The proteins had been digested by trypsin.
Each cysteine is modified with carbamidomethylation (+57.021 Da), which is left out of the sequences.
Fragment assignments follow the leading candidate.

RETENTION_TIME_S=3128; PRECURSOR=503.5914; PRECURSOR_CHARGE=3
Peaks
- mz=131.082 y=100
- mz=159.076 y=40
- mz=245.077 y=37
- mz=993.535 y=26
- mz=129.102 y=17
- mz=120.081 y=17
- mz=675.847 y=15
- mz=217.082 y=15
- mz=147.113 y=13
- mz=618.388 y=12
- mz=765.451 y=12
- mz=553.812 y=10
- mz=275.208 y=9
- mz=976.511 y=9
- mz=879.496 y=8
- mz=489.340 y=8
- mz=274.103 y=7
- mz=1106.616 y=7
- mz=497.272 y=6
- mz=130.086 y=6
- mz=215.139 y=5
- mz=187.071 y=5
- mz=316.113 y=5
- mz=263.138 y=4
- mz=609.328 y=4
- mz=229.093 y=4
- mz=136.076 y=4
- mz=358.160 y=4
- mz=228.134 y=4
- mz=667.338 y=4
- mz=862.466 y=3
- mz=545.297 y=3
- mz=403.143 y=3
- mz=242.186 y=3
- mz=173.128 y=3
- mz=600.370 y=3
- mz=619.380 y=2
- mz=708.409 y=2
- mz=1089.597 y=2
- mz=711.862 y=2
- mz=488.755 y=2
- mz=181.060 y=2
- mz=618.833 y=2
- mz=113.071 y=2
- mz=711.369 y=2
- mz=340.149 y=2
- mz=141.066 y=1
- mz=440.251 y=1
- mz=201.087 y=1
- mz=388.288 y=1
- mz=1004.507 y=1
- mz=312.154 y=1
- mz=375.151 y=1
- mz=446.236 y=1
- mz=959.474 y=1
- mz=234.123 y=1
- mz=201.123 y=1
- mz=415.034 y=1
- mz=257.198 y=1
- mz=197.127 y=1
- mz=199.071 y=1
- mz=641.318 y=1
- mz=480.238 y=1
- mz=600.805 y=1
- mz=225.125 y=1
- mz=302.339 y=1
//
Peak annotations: 131.08 -> a2 | 159.08 -> b2 | 245.08 -> internal-DE | 993.54 -> y8 | 129.10 -> y1-18 | 120.08 -> imm F | 675.85 -> y11^2 | 217.08 -> internal-DE-28 | 147.11 -> y1 | 618.39 -> y5 | 765.45 -> y6 | 553.81 -> y9^2 | 275.21 -> y2 | 976.51 -> y8-17 | 879.50 -> y7 | 489.34 -> y4 | 274.10 -> b3 | 1106.62 -> y9 | 497.27 -> y8^2 | 130.09 -> y1-17 | 215.14 -> internal-TL | 187.07 -> internal-AD | 316.11 -> internal-ADE | 609.33 -> y10-18^2 | 229.09 -> internal-NN | 358.16 -> internal-DEI | 228.13 -> internal-IN | 667.34 -> y11-17^2 | 862.47 -> y7-17 | 545.30 -> y9-17^2 | 403.14 -> b4 | 242.19 -> internal-LK | 600.37 -> y5-18 | 1089.60 -> y9-17 | 488.76 -> y8-17^2 | 711.37 -> y12^2 | 340.15 -> internal-DEI-18 | 141.07 -> b2-18 | 440.25 -> y7^2 | 388.29 -> y3 | 375.15 -> a4 | 257.20 -> y2-18 | 197.13 -> internal-TL-18
Shortlist:
1. SADEINNFETLKK [almost certain]
Theoretical neutral mass: 1507.7518 Da
Mass error: +0.4 ppm
Bonds covered: 12 of 12
Order not shown by the fragments: none